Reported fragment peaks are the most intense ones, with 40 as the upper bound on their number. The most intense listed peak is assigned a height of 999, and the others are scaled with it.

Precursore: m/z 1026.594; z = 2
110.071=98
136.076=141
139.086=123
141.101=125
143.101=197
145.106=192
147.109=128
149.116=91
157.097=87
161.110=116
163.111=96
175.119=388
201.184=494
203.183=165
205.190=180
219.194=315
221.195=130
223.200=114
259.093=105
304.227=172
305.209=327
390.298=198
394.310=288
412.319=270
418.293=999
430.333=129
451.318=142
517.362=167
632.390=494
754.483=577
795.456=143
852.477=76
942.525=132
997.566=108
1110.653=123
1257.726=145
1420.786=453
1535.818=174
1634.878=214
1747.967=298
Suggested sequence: (itraq8)-LVDYFLQDFK(itraq8)R
Reliability: 0.99
Elemental formula: C83[13C]14H150N22[15N]2O24
Theoretical neutral mass: 2051.1665 Da
Organism: Phaeodactylum tricornutum
Order not fixed by the main ion series: Q7-D8, F9-K10
Fragment annotation:
110.071=98 ?
136.076=141 Imm-Y
139.086=123 ?
141.101=125 ?
143.101=197 ?
145.106=192 ?
147.109=128 ?
149.116=91 ?
157.097=87 ?
161.110=116 ?
163.111=96 ?
175.119=388 y1
201.184=494 ?
203.183=165 ?
205.190=180 ?
219.194=315 ?
221.195=130 ?
223.200=114 ?
259.093=105 ?
304.227=172 ?
305.209=327 whole tag
390.298=198 a1
394.310=288 ?
412.319=270 ?
418.293=999 b1
430.333=129 ?
451.318=142 ?
517.362=167 b2
632.390=494 b3
754.483=577 y3
795.456=143 b4
852.477=76 y4-NH3
942.525=132 b5
997.566=108 y5
1110.653=123 y6
1257.726=145 y7
1420.786=453 y8
1535.818=174 y9
1634.878=214 y10
1747.967=298 ?

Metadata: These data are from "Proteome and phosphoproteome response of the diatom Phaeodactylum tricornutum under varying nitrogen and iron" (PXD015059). Source organism: Phaeodactylum tricornutum. Experimental condition: material: cells. Proteins were digested with trypsin. Recorded on LTQ Orbitrap Velos.